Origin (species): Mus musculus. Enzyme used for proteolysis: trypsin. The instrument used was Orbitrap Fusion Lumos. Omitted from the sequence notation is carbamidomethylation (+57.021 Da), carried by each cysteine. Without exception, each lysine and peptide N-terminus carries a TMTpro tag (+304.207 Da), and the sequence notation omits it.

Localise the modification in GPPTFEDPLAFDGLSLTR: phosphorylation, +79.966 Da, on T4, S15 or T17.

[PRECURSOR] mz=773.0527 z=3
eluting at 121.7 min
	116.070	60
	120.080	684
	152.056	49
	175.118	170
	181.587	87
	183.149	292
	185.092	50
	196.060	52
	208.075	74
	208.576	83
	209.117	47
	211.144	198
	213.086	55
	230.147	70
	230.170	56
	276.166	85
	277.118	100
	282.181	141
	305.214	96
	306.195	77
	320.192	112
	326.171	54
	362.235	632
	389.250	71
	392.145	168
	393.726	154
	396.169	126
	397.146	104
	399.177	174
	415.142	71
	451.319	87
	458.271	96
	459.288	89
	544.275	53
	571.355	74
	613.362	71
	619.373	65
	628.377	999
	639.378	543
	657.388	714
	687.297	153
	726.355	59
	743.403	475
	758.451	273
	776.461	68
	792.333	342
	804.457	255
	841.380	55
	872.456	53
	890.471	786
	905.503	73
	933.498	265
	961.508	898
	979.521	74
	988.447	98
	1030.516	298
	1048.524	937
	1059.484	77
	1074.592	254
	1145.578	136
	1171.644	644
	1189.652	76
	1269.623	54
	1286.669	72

Localized to S15: GPPTFEDPLAFDGLS[Phospho]LTR. It is S15, and not T17, that fits y2 at 276.166 and y3 at 389.250. It is S15, and not T4, that fits b4 at 657.388, b6 at 933.498 and b7 at 1048.524.

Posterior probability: 98%
Assignments:
F immonium: 120.08
y1: 175.12
int(PL-CO): 183.15
int(DP-CO): 185.09
int(PL): 211.14
int(DP): 213.09
y2: 276.17
int(FE): 277.12
int(PLA): 282.18
tag ion: 305.21
int(DPL): 326.17
b1: 362.24
y3: 389.25
int(FED): 392.15
y4-H3PO4: 458.27
b2: 459.29
int(PLAFD): 544.28
y5-H3PO4: 571.36
y6-H3PO4: 628.38
b4-H2O: 639.38
b4: 657.39
int(PPTFED): 687.30
y6: 726.36
y7-H3PO4: 743.40
a5: 776.46
b5: 804.46
y7: 841.38
y8-H3PO4: 890.47
a6: 905.50
b6: 933.50
y9-H3PO4: 961.51
y8: 988.45
b7-H2O: 1030.52
b7: 1048.52
y9: 1059.48
y10-H3PO4: 1074.59
b8: 1145.58
y11-H3PO4: 1171.64
y11: 1269.62
y12-H3PO4: 1286.67